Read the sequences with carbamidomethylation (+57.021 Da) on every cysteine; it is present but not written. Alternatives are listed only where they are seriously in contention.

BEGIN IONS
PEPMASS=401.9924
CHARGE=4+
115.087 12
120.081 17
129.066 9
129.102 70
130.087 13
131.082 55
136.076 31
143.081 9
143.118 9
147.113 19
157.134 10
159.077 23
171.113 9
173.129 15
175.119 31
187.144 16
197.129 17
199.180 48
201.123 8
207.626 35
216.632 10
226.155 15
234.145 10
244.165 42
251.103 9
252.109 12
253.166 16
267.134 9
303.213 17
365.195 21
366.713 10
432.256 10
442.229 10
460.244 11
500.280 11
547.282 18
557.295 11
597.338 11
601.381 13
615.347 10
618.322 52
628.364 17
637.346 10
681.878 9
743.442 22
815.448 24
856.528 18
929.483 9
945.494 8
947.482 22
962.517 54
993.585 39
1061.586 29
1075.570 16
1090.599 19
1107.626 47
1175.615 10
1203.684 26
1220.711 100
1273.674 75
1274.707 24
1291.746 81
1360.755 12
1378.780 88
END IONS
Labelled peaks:
m/z 147.113: y1
m/z 244.165: y2
m/z 615.347: y5
m/z 743.442: y6
m/z 856.528: y7
m/z 993.585: y8
m/z 1107.626: y9
m/z 1220.711: y10
m/z 1291.746: y11
m/z 1378.780: y12
m/z 129.102: y1-H2O
m/z 130.087: y1-NH3
m/z 226.155: y2-H2O
m/z 597.338: y5-H2O
m/z 1090.599: y9-NH3
m/z 1203.684: y10-NH3
m/z 199.180: a2
m/z 131.082: SA-CO internal
m/z 159.077: SA internal
m/z 173.129: LS-CO internal
m/z 201.123: LS internal
m/z 252.109: NH internal
m/z 365.195: INH internal
m/z 500.280: KENK internal
Shortlist:
#1 ILSAINHLKENKPK 99%
Mods: none
Chemical formula: C72H125N21O20
Matched intensity: 53%
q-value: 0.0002
Protein match: Uncharacterized protein (NEMVEDRAFT_v1g245153, A7SGM0)
Position in protein: 136-149
Organism: Nematostella vectensis
Stretches of unproven order: E10-K12

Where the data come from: Organism: Nematostella vectensis. Proteolysis: trypsin. MS instrument: Q Exactive. The software merged each recognised isotope cluster into one peak at charge 1.